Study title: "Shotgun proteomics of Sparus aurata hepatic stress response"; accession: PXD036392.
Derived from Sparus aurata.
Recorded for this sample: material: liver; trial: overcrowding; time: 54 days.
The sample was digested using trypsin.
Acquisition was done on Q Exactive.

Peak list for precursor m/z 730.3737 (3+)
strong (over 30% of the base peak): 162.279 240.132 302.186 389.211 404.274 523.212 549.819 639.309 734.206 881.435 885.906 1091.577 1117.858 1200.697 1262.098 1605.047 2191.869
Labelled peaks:
ion	m/z
y4	389.211
y6 +SY	639.309
y8 +LE	881.435
y10 +PL	1091.577
b3-H2O	240.132
Candidate peptides: {"GSLEDQIVAANPLLESYGNAK": 0.60}